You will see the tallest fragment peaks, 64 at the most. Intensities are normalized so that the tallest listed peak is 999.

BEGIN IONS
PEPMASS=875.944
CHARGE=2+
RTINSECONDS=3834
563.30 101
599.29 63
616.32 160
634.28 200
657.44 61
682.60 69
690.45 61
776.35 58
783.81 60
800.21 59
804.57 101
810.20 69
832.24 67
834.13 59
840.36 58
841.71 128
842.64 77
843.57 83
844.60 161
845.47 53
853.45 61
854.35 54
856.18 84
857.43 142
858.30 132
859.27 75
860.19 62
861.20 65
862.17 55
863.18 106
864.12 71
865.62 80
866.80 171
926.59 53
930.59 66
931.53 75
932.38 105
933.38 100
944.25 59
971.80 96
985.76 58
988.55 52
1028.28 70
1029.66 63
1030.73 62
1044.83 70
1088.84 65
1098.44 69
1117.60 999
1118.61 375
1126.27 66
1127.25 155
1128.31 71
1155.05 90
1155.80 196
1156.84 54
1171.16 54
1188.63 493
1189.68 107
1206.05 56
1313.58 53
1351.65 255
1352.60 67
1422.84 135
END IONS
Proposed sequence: SQLAYAPSYLYTFAR, secure
PTMs: none
Chemical formula: C83H119N19O23
Calculated mass: 1749.8726 Da
Intensity explained: 43%
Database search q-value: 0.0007
Precursor neutral mass: 1749.873 Da
Residues the ladder does not order: S1-L3, P7-L10, Y11-R15
Identified fragments:
1117.60 y9
1188.63 y10
1118.61 y9 isotope
1351.65 y11
634.28 b6
866.80 p-H2O 2+
616.32 b6-H2O
1422.84 y12
1189.68 y10 isotope
563.30 b5
1352.60 y11 isotope
657.44 y5

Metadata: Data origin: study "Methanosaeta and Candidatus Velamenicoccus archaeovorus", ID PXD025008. The sample: run type: fraction series; organism: Methanosaeta and Candidatus Velamenicoccus archaeovorus (enrichment culture); material: cells; medium: methanogenic medium with limonene as carbon source; extract: 10 000 S pellet (10kS cells); fraction: gel slice 01. Proteolysis: trypsin. The peptide ions were fragmented by CID; the mass spectrometer was LTQ Orbitrap Velos. Low-resolution MS/MS; allow 0.5 m/z on fragment masses.